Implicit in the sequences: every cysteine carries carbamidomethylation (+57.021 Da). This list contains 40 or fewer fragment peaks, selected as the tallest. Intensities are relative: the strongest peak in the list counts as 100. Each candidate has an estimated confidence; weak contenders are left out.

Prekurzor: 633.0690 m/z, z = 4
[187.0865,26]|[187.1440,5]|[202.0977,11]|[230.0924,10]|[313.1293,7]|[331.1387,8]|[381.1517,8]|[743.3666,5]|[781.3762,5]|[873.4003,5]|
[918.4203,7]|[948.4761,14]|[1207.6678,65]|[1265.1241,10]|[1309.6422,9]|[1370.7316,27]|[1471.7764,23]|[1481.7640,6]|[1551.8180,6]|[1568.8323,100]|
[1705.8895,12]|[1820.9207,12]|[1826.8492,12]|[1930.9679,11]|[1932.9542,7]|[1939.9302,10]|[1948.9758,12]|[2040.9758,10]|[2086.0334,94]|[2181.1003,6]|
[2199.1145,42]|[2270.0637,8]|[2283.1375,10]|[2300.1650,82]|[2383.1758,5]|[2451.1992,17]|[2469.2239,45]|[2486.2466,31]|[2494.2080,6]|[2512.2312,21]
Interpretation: (carb)-WTIHQDHPTYPGHARPFANIK, 85%
PTMs: carbamylation on the N-terminus; Elemental formula: C116H165N35O30; Precursor mass error: +0.3 ppm; Intensity explained: 70%; Order taken from the database: P11-N19, I20-K21
Identified fragments:
[187.0865,26] (n/a)|[187.1440,5] (n/a)|[202.0977,11] (a_1)|[230.0924,10] (b_1)|[313.1293,7] (b_2-H2O)|[331.1387,8] (b_2)|[381.1517,8] (internal HQD)|[743.3666,5] (n/a)|[781.3762,5] (n/a)|[873.4003,5] (n/a)|
[918.4203,7] (n/a)|[948.4761,14] (n/a)|[1207.6678,65] (y_11)|[1265.1241,10] (precursor^2)|[1309.6422,9] (n/a)|[1370.7316,27] (y_12)|[1471.7764,23] (y_13)|[1481.7640,6] (n/a)|[1551.8180,6] (y_14-NH3)|[1568.8323,100] (y_14)|
[1705.8895,12] (y_15)|[1820.9207,12] (y_16)|[1826.8492,12] (n/a)|[1930.9679,11] (y_17-H2O)|[1932.9542,7] (n/a)|[1939.9302,10] (n/a)|[1948.9758,12] (y_17)|[2040.9758,10] (n/a)|[2086.0334,94] (y_18)|[2181.1003,6] (y_19-H2O)|
[2199.1145,42] (y_19)|[2270.0637,8] (b_19)|[2283.1375,10] (y_20-NH3)|[2300.1650,82] (y_20)|[2383.1758,5] (n/a)|[2451.1992,17] (n/a)|[2469.2239,45] (n/a)|[2486.2466,31] (n/a)|[2494.2080,6] (n/a)|[2512.2312,21] (n/a)

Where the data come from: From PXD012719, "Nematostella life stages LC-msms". The sample comes from Nematostella vectensis. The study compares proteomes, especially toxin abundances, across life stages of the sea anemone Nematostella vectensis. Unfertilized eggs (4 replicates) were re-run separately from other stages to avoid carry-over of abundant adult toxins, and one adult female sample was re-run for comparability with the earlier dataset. Enzymatic digestion was performed using trypsin. Note that the instrument was Q Exactive. The software merged each recognised isotope cluster into one peak at charge 1.